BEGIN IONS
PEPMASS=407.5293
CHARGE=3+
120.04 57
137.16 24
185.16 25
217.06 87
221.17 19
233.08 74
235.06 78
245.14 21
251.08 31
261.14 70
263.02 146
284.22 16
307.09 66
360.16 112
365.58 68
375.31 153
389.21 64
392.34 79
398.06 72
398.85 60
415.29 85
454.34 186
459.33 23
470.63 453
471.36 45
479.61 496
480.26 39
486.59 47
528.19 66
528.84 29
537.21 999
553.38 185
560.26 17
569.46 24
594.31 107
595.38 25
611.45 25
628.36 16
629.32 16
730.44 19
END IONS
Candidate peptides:
1. FDEVK[Label:13C(6)15N(2)]DMYR[Label:13C(6)15N(4)], 99%
Modified residues: a heavy SILAC label on K5 and a heavy SILAC label on R9; Precursor mass error: -0.1 ppm; Backbone bonds with an ion: 6 of 8; Protein: Pyruvate carboxylase (pycA, A0A0H3JRU9); Residues: 855-863; Protein's organism: Staphylococcus aureus; Observed mass: 1219.566 Da; Residues whose order the peaks leave open: D6-Y8
Peak assignments:
mz,ion
185.16,y1
245.14,b2-H2O
263.02,b2
392.34,b3
415.29,y6(2+)
479.61,y7(2+) or y3
537.21,y8(2+)
594.31,y4
595.38,y4 iso1
730.44,y5

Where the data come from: Sample from Staphylococcus aureus subsp. aureus str. Newman. Experimental condition: strain: Newman; material: cells; medium: chemically defined medium without methionine; treatment: methionine addition after methionine deprivation; dose: 10 mM methionine. Cleavage enzyme: trypsin. Fragments were measured at unit resolution, so match them within 0.5 m/z.